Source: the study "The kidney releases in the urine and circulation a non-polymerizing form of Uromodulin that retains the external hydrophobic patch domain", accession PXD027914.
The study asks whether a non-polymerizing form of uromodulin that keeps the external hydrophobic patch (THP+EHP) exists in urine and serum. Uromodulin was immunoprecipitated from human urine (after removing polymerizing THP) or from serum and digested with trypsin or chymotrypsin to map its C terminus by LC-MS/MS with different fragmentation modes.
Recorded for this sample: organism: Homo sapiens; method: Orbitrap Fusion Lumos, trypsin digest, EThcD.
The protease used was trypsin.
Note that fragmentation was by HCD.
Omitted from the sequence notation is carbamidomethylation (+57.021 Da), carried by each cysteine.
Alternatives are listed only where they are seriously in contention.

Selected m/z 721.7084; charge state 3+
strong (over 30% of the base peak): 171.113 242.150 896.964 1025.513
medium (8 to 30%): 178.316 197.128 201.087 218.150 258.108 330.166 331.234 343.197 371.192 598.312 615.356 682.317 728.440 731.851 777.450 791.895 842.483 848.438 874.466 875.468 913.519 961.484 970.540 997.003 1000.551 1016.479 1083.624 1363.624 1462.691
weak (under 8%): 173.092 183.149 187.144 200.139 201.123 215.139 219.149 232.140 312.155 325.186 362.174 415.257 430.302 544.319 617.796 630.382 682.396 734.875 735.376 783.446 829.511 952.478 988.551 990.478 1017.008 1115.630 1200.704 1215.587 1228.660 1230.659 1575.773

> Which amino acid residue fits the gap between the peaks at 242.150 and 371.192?
The residue matching the gap of 129.042 is glutamate (E), residue mass 129.043.

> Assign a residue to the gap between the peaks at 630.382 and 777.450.
Gap: 147.068 | Match: phenylalanine (F) | Residue mass: 147.068

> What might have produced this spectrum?
LGAEPINYREQDFAEVIAK
Confidence: confident

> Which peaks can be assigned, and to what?
- 896.964: y15^2
- 171.113: b2
- 1025.513: y18^2
- 242.150: b3
- 791.895: y13^2
- 218.150: y2
- 371.192: b4
- 331.234: y3
- 961.484: y16^2
- 343.197: a4
- 874.466: y8-H2O
- 258.108: internal EQ
- 997.003: y17^2
- 201.087: internal AE
- 848.438: y14^2
- 777.450: y7
- 430.302: y4
- 952.478: y16-H2O^2
- 201.123: y2-NH3
- 200.139: y2-H2O
- 1017.008: y18-NH3^2
- 325.186: internal PIN
- 173.092: internal AE-CO
- 735.376: y12^2 M+1
- 734.875: y12^2
- 630.382: y6

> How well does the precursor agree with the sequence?
The m/z calculates to 721.7075, so the error is +1.2 ppm.

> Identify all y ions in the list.
y2, y3, y4, y6, y7, y12, y13, y14, y15, y16, y17 and y18.